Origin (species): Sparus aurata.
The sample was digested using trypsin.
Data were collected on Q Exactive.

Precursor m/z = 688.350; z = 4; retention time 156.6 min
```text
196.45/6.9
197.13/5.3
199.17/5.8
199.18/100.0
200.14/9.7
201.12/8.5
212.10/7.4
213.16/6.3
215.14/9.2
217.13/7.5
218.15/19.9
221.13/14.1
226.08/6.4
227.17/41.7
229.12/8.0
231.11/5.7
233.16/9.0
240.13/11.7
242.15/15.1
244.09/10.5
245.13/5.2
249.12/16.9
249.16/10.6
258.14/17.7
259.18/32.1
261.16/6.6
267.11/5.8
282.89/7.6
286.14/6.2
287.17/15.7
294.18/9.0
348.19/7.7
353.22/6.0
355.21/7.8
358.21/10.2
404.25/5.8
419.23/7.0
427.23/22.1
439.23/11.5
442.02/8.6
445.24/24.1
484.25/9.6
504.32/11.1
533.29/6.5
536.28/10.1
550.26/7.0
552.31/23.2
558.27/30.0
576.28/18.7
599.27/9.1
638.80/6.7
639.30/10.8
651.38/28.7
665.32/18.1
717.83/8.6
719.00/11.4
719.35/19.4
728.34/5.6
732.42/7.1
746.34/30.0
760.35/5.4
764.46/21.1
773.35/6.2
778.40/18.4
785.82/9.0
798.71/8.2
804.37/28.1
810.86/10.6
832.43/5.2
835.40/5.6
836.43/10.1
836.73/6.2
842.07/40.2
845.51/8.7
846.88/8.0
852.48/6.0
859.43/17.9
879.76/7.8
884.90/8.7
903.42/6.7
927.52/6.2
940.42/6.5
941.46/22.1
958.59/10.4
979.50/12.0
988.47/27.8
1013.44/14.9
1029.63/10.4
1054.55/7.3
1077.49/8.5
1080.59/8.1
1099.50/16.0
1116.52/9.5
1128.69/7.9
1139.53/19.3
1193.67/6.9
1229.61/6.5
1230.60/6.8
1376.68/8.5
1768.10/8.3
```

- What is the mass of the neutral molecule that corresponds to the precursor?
  A neutral mass of 2749.371 Da follows from (m/z − 1.00728) × 4.

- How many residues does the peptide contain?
  Residues: 25.

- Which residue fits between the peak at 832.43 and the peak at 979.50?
  The gap amounts to 147.07; the matching residue is phenylalanine (F) at residue mass 147.07.

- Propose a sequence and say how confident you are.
  IIIGSLKEEFGEGTHC(cam)FIGEESVAK
Estimated confidence: 0.99
Other candidates: none close

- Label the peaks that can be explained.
  a2 199.18, y2-H2O 200.14, y2-NH3 201.12, y2 218.15, int GEG-H2O 226.08, b2 227.17, int GEG 244.09, y5-H2O^2+ 258.14, y4 404.25, y5 533.29, y11^2+ 638.80, y13^2+ 717.83, y7 719.35, y14-H2O^2+ 773.35, y22^3+ 804.37, y15^2+ 810.86, y8 832.43, y23^3+ 842.07, y24^3+ 879.76, y9 979.50, y18^2+ 1013.44, y19^2+ 1077.49, y10 1139.53

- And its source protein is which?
  Inositol-1-monophosphatase (LOC115570187, A0A671WEN1), residues 54 to 78.

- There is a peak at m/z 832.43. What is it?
  The peak at m/z 832.43 is y8: the last 8 residues (IGEESVAK), charge 1+.

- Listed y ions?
  y2, y4, y5, y7, y8, y9, y10, y11, y13, y15, y18, y19, y22, y23 and y24.